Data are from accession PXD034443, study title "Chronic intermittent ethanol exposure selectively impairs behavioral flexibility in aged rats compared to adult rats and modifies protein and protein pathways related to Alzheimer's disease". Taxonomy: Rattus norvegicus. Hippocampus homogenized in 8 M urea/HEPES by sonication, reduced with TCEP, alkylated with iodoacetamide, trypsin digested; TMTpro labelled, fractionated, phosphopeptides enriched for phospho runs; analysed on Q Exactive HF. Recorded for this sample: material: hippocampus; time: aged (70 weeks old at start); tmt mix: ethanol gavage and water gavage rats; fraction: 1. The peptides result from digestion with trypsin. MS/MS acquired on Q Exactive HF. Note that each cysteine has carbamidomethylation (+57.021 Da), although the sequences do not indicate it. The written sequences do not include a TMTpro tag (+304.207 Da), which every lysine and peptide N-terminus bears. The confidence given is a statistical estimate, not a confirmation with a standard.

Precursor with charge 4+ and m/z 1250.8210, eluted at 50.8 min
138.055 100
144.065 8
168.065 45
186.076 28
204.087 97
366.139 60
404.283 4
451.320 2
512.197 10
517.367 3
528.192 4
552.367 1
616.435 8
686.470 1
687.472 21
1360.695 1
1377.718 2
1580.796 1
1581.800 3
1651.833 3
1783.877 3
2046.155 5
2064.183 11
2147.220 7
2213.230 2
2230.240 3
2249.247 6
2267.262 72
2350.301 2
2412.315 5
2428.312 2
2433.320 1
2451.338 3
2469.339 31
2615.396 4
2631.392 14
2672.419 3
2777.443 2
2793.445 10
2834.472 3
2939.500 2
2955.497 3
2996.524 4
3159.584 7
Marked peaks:
- ox HexNAc fragment, 138.06
- ox HexNAc fragment, 144.07
- ox HexNAc-2H2O, 168.07
- ox HexNAc-H2O, 186.08
- ox HexNAc, 204.09
- ox HexHexNAc, 366.14
- b_1, 404.28
- y_1, 451.32
- ox HexHexNAcFuc, 512.20
- b_2, 517.37
- ox Hex2HexNAc, 528.19
- y_2, 552.37
- b_3, 616.44
- b_4, 687.47
- y_10-17, 1360.70
- y_10, 1377.72
- Y0, 2064.18
- Y1, 2267.26
Proposed peptide: VLVAPPSEEANTTK plus an N-glycan near 2936 Da; its composition is open - very likely
Precursor neutral mass: 4999.255 Da